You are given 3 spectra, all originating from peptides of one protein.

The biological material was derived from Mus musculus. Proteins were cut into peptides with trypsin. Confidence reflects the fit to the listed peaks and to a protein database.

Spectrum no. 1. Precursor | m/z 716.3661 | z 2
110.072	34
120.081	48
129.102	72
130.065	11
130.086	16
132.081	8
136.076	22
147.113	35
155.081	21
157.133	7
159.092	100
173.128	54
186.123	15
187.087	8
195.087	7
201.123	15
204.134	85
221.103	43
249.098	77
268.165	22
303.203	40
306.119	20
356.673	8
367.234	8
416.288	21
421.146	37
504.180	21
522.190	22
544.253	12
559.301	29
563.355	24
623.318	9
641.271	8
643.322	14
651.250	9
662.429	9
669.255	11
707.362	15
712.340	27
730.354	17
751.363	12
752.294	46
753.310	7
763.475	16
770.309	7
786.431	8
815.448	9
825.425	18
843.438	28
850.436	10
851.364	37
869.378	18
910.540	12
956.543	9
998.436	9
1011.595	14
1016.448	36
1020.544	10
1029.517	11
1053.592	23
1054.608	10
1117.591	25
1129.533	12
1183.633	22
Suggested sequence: (pyro)-QHGDTFTVFLVGK (very high)
Identified fragments:
y1	147.11
y2	204.13
y3	303.20
y4	416.29
y5	563.36
y6	662.43
y7	763.48
y8	910.54
y9	1011.60
y11	1183.63
b2	249.10
b3	306.12
b4	421.15
b5	522.19
b6	669.26
b7	770.31
b8	869.38
b9	1016.45
b10	1129.53
y1-18	129.10
y1-17	130.09
y2-18	186.12
b5-18	504.18
b6-18	651.25
b7-18	752.29
b8-18	851.36
b9-18	998.44
a2	221.10
a6	641.27
prec-18^2	707.36
internal TV-28	173.13
internal HG	195.09
internal TV	201.12
H immonium	110.07
F immonium	120.08

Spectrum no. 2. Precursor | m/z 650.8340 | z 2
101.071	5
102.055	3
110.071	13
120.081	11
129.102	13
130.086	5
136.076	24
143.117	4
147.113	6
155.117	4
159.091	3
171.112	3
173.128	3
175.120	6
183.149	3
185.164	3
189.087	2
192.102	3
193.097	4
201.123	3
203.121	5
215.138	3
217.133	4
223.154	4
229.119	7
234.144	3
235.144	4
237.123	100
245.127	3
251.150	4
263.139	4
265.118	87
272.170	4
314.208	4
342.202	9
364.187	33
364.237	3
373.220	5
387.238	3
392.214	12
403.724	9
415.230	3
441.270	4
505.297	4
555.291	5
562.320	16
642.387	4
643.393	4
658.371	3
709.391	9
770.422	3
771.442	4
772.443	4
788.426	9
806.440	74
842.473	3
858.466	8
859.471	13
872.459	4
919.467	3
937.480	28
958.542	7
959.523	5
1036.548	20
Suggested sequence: TYVMPFGLGTSK (very high)
Identified fragments:
y1	147.11
y2	234.14
y4	392.21
y5	505.30
y6	562.32
y7	709.39
y8	806.44
y8^2	403.72
y9	937.48
y10	1036.55
b2	265.12
b3	364.19
y1-18	129.10
y1-17	130.09
y8-18	788.43
y9-18	919.47
a2	237.12
internal GL-28	143.12
internal GL	171.11
internal TS	189.09
internal PF-28	217.13
internal YV-28	235.14
internal PF	245.13
internal YV	263.14
internal PFGL	415.23
F immonium	120.08
Y immonium	136.08

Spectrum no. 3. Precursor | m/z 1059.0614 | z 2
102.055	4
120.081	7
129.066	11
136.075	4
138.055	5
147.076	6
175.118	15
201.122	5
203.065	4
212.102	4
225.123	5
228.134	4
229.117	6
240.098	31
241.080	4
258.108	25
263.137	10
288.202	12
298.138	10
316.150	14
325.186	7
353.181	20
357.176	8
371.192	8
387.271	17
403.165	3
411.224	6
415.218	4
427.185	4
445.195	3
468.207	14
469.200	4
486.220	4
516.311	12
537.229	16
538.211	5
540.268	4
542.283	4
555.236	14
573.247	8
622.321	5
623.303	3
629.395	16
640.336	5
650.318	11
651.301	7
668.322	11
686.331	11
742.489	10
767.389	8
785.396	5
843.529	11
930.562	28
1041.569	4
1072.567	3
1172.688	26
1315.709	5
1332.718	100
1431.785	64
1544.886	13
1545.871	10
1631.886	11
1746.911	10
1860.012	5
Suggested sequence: EQLDSLVC(cam)LESTILEVLR (very high)
Identified fragments:
y1	175.12
y2	288.20
y3	387.27
y4	516.31
y5	629.40
y6	742.49
y7	843.53
y8	930.56
y10	1172.69
y11	1332.72
y12	1431.79
y13	1544.89
y14	1631.89
y15	1746.91
y16	1860.01
b2	258.11
b3	371.19
b4	486.22
b5	573.25
b6	686.33
b7	785.40
b2-18	240.10
b2-17	241.08
b3-18	353.18
b4-18	468.21
b5-18	555.24
b6-18	668.32
b7-18	767.39
a1	102.06
internal SL	201.12
internal DS	203.07
internal LD	229.12
internal LDS-18	298.14
internal LDS	316.15
internal QLD	357.18
internal C(cam)LE	403.17
internal DSLV	415.22

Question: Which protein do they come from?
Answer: Cytochrome P450 7B1 (Cyp7b1, Q60991).

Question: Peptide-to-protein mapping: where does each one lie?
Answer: QHGDTFTVFLVGK (74-86), EQLDSLVCLESTILEVLR (342-359), TYVMPFGLGTSK (435-446).

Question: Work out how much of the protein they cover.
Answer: 43 of 507 residues; coverage 8%.